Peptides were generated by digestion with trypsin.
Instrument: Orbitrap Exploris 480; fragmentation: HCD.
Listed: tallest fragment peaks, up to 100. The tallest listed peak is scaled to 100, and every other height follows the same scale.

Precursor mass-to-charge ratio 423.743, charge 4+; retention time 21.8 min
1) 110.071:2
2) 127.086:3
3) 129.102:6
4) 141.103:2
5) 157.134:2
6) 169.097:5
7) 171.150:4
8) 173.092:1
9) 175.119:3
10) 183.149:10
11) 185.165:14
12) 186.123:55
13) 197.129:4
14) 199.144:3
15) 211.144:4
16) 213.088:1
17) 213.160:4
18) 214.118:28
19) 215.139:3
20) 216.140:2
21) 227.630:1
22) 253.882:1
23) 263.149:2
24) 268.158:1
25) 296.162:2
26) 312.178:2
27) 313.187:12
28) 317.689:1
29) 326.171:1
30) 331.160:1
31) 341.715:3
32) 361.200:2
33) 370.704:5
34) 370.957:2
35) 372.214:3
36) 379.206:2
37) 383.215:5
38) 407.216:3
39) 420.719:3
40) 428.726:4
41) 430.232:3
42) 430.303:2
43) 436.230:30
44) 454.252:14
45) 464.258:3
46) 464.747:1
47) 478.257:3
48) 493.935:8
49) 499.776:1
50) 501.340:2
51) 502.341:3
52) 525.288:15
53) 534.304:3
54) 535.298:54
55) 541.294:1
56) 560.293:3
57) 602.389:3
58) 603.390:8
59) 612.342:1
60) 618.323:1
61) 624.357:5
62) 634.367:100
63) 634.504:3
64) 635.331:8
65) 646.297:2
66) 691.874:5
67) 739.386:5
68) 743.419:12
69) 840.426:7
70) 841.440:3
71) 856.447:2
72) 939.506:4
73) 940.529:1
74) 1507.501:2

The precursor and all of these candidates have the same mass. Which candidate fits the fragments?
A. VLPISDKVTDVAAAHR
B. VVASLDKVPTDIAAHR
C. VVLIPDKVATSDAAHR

A; VLPISDKVTDVAAAHR. The counts of b and y ions that match are 17 for A, 6 for B and 6 for C.

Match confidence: 0.99
Interpreted peaks:
110.071	immonium H
175.119	y1
185.165	a2
213.160	b2
227.630	y4++
263.149	y5++
312.178	y2
331.160	int SDK
370.704	y14++++
370.957	y14++++ 13C
383.215	y3
420.719	y8++
430.232	int SDKV
454.252	y4
493.935	y14+++
525.288	y5
534.304	y10++
541.294	int PISDK
624.357	y6
635.331	y12++
691.874	y13++
739.386	y7
840.426	y8
939.506	y9
Further peaks fit a co-eluting peptide: NVVVGFGR, charge 2, m/z 424.24; its peaks: b2 214.118, b3 313.187, y3 379.206, y4 436.230, y5 535.298, y6 634.367